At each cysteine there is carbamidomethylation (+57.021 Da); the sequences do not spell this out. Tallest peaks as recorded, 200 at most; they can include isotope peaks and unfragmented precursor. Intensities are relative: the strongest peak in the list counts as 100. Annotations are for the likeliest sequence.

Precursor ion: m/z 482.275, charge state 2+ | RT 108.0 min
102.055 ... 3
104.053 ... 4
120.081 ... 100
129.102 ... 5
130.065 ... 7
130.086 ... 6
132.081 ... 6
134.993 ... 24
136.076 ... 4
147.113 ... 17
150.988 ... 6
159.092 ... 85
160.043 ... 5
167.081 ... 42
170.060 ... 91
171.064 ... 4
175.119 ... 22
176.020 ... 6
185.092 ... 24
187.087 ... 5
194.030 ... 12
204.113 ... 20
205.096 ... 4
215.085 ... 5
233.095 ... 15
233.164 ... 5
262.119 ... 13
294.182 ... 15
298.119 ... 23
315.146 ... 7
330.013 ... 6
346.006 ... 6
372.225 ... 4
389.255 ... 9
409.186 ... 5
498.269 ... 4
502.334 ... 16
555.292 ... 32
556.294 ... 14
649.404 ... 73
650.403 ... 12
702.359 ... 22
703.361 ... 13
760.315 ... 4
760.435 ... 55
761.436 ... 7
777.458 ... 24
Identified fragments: 120.081 F immonium | 159.092 W immonium | 175.119 y1 | 298.119 b2-NH3 | 315.146 b2 | 372.225 y3-NH3 | 389.255 y3 | 502.334 y4 | 649.404 y5 | 650.403 y5 iso1 | 760.435 y6-NH3 | 761.436 y6-NH3 iso1 | 777.458 y6
Proposed peptide: WQFLTLR (confidence 99%)
Chemical formula: C47H70N12O10; Protein: Leucine--tRNA ligase, cytoplasmic (LARS1, Q9P2J5); Taxon: Homo sapiens; Order taken from the database: T5-L6

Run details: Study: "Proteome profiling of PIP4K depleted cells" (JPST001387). The sample comes from Homo sapiens. The study asks which proteins act downstream of the PIP4K lipid kinases, which are linked to growth, metabolism and genome integrity. PIP4K2A, PIP4K2B or both were depleted in U2OS osteosarcoma cells and whole proteomes were compared with controls by LC-MS/MS, in four groups of three replicates. The proteins were cleaved with trypsin. Analysis was carried out on Q Exactive.